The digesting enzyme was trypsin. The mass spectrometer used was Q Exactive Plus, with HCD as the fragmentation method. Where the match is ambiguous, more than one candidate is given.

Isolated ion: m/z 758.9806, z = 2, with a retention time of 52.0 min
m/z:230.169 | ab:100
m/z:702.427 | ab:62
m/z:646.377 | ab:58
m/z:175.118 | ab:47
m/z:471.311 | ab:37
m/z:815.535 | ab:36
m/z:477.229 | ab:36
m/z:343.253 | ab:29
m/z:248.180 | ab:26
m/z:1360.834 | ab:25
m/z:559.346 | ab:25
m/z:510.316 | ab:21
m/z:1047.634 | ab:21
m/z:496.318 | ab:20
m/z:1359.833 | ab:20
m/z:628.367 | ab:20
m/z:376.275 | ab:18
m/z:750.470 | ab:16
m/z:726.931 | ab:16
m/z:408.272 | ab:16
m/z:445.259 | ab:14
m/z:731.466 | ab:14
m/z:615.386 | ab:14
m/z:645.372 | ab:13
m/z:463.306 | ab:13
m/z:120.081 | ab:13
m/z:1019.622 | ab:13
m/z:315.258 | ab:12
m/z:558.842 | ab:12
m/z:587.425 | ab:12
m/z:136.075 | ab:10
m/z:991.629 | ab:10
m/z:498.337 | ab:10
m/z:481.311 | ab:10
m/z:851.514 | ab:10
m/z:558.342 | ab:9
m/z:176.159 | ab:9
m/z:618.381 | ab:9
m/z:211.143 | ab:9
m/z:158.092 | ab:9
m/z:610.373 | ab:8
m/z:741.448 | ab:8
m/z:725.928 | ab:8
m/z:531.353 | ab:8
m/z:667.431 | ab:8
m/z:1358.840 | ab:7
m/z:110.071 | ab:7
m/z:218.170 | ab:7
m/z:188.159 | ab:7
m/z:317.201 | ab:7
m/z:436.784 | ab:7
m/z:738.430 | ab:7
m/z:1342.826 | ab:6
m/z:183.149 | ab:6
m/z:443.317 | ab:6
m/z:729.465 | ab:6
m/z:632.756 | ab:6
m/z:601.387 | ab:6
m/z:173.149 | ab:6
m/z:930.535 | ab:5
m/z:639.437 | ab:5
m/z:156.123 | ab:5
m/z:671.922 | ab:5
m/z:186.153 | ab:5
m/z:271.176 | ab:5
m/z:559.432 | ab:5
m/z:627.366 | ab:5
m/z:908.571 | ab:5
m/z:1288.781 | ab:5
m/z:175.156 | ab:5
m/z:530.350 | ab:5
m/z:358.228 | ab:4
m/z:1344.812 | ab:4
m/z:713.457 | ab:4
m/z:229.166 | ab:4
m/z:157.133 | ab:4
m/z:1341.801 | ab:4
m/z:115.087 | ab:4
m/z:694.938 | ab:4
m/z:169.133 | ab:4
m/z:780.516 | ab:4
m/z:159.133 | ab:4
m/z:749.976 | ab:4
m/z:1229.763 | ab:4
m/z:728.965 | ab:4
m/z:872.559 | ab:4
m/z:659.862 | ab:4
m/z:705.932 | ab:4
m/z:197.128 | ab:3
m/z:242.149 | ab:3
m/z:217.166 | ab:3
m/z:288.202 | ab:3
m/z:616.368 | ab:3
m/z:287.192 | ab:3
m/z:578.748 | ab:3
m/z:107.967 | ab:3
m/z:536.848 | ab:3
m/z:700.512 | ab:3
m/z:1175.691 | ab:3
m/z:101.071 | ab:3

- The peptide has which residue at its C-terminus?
  Arginine, symbol R.

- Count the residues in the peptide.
  It has 9 residues.

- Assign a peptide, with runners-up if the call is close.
  [+229.1629]-K[+229.1629]LDGFPLLR [99%]

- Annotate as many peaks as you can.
  immonium F (120.081); y1-NH3 (158.092); y1 (175.118); cleaved tag (230.169); y2-NH3 (271.176); y2 (288.202); b4 2+ (436.784); y4-NH3 (481.311); y4 (498.337); b5 2+ (510.316); b6 2+ (558.842); a1 (559.432); b1 (587.425); b7 2+ (615.386); b8 2+ (671.922); b2 (700.512); y6 (702.427); parent-H2O 2+ (749.976); parent-NH3 2+ (750.470); b3 (815.535); b4 (872.559); y8 (930.535); a5 (991.629); b5 (1019.622); b7 (1229.763)